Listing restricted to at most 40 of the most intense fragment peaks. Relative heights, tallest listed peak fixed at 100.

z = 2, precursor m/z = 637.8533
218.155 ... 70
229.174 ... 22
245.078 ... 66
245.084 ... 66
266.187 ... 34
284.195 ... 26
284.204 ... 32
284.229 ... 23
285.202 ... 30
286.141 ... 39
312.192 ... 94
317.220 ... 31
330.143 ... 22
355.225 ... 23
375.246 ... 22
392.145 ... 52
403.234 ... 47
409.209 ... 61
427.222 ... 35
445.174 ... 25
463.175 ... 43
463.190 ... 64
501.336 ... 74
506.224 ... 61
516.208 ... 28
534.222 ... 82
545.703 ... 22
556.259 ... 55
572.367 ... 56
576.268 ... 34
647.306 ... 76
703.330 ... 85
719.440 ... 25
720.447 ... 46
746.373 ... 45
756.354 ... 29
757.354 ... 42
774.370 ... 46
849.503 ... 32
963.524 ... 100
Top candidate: [+27.9949]-IGIDEFAALVKA
Match confidence: 0.90
Competing matches: none
Mods: formylation on the N-terminus; Monoisotopic mass: 1273.6918 Da; Precursor error: +0.2 ppm; Bonds covered: 6 of 11; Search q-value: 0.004; Neutral mass: 1273.692 Da; Residues the ladder does not order: I1-I3, A8-L9, V10-A12
Assignments: 963.524 -> y9 | 312.192 -> b3 | 703.330 -> b6 | 501.336 -> y5 | 409.209 -> b4-H2O | 572.367 -> y6 | 556.259 -> b5 | 392.145 -> internal DEF | 403.234 -> internal FAAL | 774.370 -> b7 | 746.373 -> a7 | 286.141 -> internal GID | 427.222 -> b4 | 317.220 -> y3 | 756.354 -> b7-H2O | 284.195 -> a3 | 719.440 -> y7

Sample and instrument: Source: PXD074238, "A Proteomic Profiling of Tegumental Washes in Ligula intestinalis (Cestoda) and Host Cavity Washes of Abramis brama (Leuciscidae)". Experimental condition: extract: PBS wash with protease inhibitors. The proteins underwent trypsin digestion. The peptides were measured on timsTOF Pro.